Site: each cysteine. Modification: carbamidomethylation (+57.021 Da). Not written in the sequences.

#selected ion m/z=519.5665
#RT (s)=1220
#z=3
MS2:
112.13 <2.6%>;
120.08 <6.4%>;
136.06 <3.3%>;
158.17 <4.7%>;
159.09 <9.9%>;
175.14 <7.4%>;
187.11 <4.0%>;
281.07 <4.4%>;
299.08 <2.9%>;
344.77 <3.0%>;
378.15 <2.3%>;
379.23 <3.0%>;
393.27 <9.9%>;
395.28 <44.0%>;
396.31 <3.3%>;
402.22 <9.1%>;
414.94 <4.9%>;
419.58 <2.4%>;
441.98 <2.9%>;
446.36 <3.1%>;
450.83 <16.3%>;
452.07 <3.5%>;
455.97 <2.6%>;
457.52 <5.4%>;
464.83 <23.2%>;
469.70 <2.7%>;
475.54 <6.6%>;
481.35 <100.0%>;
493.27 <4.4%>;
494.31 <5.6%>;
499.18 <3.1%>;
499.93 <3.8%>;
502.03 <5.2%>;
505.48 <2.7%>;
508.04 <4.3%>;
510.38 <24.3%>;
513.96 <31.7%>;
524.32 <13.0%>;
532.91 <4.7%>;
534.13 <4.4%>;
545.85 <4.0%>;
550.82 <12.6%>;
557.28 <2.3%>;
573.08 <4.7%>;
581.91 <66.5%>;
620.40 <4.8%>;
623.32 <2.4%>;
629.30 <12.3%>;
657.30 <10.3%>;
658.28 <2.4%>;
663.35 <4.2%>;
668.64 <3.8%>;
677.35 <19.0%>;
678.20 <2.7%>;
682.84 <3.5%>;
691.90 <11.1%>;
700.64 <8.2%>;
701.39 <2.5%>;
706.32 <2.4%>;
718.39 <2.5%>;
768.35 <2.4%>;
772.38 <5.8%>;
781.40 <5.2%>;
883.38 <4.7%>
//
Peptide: DANRGDRDFDYGR
Certainty: 99%
Formula: C63H93N23O24
Precursor error: +0.8 ppm
Bond coverage: 10 of 12
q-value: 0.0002
Peak identities: 120.08 [imm. F], 136.06 [imm. Y], 158.17 [y1-NH3+], 159.09 [a2+], 175.14 [y1+], 187.11 [b2+], 393.27 [b7++], 395.28 [y3+], 396.31 [y3+ isotope], 450.83 [b8++], 464.83 [y7++], 481.35 [y12+++], 493.27 [y4-NH3+], 510.38 [y4+], 513.96 [precursor-H2O+++], 524.32 [b9++], 550.82 [y9++], 581.91 [b10++], 629.30 [b6+], 657.30 [y5+], 658.28 [y5+ isotope], 663.35 [b11++], 691.90 [b12++], 772.38 [y6+]

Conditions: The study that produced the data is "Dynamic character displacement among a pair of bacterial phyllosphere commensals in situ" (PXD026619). Organisms in this study: Rhizobium sp. Leaf68 and Sphingomonas sp. Leaf257. The proteins had been digested by trypsin. The instrument was Orbitrap Fusion, and the fragmentation method was HCD. Fragment tolerance: 0.5 m/z.